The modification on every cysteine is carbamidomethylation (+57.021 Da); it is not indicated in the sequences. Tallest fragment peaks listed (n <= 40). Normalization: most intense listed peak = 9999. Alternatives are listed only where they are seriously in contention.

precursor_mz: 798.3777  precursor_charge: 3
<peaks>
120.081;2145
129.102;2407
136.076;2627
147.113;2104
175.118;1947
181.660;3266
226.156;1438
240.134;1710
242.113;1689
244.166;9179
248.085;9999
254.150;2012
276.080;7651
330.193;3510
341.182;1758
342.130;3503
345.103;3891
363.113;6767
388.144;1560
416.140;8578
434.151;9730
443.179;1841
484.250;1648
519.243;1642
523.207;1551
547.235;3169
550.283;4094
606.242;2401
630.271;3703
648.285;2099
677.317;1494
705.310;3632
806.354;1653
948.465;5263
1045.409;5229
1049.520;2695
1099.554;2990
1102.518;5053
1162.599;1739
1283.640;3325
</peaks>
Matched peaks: 120.081 imm. F; 129.102 y1-H2O; 136.076 imm. Y; 147.113 y1; 244.166 a3; 254.150 b3-H2O; 484.250 y4; 1102.518 y10
Candidate: ISATVYIGGAENDPSFTADHAEK (60%); else another sequence or form (40%)
Observed mass: 2392.111 Da

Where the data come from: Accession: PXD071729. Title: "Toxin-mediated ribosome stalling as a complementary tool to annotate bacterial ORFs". Sample from Mycobacterium tuberculosis H37Rv. Proteolysis: trypsin. The instrument was Orbitrap Eclipse.